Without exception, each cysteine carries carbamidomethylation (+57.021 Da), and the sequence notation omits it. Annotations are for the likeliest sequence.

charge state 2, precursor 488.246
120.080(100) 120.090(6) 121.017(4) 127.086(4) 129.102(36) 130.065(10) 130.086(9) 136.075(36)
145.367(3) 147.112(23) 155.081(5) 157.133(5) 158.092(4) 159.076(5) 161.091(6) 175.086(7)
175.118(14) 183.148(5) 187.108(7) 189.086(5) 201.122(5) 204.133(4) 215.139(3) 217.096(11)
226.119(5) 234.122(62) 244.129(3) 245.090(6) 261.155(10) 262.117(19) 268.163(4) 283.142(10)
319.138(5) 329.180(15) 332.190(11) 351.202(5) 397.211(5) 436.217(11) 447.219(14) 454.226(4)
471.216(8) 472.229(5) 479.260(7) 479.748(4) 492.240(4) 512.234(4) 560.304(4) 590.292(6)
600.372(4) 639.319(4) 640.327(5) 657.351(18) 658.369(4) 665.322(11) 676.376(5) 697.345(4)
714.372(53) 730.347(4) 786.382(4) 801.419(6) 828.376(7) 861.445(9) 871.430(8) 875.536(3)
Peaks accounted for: y1 +K (147.112) | y2 +N (261.155) | y3 +A (332.190) | y4 +D (447.219) | y5 +I (560.304) | y6 +P (657.351) | y6 2+ (329.180) | y7 +G (714.372) | y8 +F (861.445) | b2 +NF (262.117) | b3 +G (319.138) | y1-H2O (129.102) | y1-NH3 (130.086) | y2-NH3 (244.129) | y6-NH3 (640.327) | y7-NH3 (697.345) | b2-NH3 (245.090) | a2 (234.122) | int GP-CO (127.086) | int GP (155.081) | int GPI (268.163) | imm. F (120.080)
Best match: NFGPIDANK - secure
Mods: none
Chemical formula: C43H66N12O14
Calculated mass: 974.4821 Da
Explained intensity: 60%
Bond coverage: 8 of 8
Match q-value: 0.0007
Protein: Uncharacterized protein B0285.3 (B0285.3, P46553)
Residues: 113-121
Stretches of unproven order: none

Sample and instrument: Organism(s): Caenorhabditis elegans. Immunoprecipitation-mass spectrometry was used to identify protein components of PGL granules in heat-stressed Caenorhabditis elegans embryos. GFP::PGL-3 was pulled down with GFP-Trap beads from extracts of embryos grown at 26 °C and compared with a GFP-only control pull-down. Experimental condition: material: embryos; treatment: heat stress (26 °C); extract: GFP-Trap immunoprecipitation. Digestion was done with trypsin. Spectra were recorded on Orbitrap Exploris 480 using HCD fragmentation.